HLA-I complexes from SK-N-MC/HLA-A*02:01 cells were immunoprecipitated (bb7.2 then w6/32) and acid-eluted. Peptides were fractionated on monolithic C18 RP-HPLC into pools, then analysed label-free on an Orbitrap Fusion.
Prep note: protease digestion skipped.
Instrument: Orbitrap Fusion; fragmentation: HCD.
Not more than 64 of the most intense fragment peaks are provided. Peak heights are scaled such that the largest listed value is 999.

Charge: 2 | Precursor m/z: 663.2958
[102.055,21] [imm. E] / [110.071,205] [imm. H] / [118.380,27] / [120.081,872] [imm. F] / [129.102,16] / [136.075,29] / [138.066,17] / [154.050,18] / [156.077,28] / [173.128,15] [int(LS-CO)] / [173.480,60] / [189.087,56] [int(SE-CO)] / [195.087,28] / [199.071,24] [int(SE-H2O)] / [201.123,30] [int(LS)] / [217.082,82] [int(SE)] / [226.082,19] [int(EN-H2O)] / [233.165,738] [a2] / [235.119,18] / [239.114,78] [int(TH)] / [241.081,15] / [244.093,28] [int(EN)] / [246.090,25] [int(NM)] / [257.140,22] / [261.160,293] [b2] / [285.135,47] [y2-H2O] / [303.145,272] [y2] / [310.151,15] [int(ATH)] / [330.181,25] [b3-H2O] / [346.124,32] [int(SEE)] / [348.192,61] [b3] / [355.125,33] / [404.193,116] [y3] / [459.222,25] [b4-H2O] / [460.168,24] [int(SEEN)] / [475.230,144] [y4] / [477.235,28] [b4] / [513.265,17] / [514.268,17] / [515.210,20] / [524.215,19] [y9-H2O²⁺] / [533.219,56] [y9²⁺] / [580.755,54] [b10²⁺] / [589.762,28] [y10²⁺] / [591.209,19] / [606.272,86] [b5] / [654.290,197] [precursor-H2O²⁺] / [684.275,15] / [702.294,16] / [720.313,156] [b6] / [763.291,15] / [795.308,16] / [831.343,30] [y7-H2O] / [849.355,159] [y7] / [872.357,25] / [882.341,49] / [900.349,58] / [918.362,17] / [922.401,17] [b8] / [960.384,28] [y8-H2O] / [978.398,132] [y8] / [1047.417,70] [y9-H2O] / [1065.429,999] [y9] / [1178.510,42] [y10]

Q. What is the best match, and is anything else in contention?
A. FLSEENMATHF (0.99)

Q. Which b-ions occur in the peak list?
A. b2, b3, b4, b5, b6, b8 and b10.

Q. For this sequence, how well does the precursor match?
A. The error is +0.9 ppm, given a calculated m/z of 663.2952.

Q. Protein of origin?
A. Host cell factor C1 regulator 1 (HCFC1R1, Q9NWW0), residues 58 to 68.

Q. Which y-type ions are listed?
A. y2, y3, y4, y7, y8, y9 and y10.